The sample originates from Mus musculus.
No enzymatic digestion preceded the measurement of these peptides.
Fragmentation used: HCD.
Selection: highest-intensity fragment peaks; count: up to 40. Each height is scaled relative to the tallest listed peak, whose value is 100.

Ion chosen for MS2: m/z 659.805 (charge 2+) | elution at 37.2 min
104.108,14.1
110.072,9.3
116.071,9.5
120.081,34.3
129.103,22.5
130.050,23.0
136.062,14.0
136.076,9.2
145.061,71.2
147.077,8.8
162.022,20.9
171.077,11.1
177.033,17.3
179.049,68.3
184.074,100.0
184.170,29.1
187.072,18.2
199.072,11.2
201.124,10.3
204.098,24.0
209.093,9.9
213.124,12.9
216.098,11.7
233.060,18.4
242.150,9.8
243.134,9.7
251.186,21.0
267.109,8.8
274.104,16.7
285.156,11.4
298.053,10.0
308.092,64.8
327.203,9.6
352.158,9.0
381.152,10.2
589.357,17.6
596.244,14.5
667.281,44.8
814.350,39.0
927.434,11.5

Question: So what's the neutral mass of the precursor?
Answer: 1317.595 Da, the result of (m/z minus 1.00728) times 2.

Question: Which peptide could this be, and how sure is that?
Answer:
1) (ac)-SHNSQAFLSTNA | very high, 99%

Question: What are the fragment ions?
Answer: 110.072 (imm. H), 120.081 (imm. F), 130.050 (b1), 187.072 (y2-NH3), 204.098 (y2), 267.109 (b2), 381.152 (b3), 596.244 (b5), 667.281 (b6), 814.350 (b7), 927.434 (b8)

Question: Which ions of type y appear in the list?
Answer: y2.